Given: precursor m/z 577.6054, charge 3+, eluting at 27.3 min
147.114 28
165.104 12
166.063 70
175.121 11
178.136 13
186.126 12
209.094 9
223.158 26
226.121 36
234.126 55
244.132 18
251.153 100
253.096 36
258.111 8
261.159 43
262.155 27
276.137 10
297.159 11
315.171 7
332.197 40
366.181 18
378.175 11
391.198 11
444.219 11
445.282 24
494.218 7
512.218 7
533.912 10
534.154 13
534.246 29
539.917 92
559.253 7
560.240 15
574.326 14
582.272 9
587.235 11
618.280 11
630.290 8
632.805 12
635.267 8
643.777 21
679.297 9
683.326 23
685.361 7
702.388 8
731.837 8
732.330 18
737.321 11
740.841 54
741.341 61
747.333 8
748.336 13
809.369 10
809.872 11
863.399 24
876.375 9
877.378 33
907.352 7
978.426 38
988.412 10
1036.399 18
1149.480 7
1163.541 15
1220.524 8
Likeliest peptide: IHDTTGKDC(+58.01)QEIANK - confident
Modified residues: carboxymethylation on C9
Monoisotopic mass: 1729.7941 Da
Intensity explained: 61%
Bond coverage: 13 of 14
Species: Sus scrofa
Measured neutral mass: 1729.794 Da
Labelled peaks:
147.114 y1+
186.126 internal GK
223.158 a2+
244.132 y2-NH3+
251.153 b2+
253.096 internal HD
258.111 internal QE
261.159 y2+
315.171 y3-NH3+
332.197 y3+
366.181 b3+
445.282 y4+
534.154 internal DC(+58.01)QE
539.917 y14+++
574.326 y5+
582.272 y10++
632.805 y11++
635.267 b11-NH3++
643.777 b11++
683.326 y12++
685.361 y6-NH3+
702.388 y6+
731.837 y13-H2O++
732.330 y13-NH3++
740.841 y13++
741.341 y13++ 13C
809.369 y14++
809.872 y14++ 13C
863.399 y7+
978.426 y8+
1163.541 y10+

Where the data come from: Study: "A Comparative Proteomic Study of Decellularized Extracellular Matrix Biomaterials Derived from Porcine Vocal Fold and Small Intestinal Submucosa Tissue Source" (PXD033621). Origin (species): Sus scrofa. Proteolysis: trypsin. Spectra were acquired on Orbitrap Fusion.